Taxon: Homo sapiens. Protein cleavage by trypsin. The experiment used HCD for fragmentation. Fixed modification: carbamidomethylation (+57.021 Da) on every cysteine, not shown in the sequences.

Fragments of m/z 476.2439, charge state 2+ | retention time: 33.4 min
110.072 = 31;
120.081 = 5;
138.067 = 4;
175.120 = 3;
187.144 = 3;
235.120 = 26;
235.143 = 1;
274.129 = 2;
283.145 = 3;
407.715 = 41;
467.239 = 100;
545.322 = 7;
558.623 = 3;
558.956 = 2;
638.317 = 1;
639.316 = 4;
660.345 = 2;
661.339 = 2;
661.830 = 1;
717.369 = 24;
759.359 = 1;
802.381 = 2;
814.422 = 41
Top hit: HPGDLWAR
Assignment confidence: confident
Modified residues: none
Theoretical neutral mass: 950.4722 Da
Precursor error: +1.0 ppm
Matched intensity: 90%
Observed mass: 950.473 Da
Residues whose order the peaks leave open: L5-A7
Interpreted peaks: 175.12: y1; 545.32: y4; 660.35: y5; 717.37: y6; 814.42: y7; 407.72: y7^2; 235.12: b2; 274.13: b3-H2O; 759.36: b7-H2O; 467.24: prec-H2O^2; 110.07: immonium H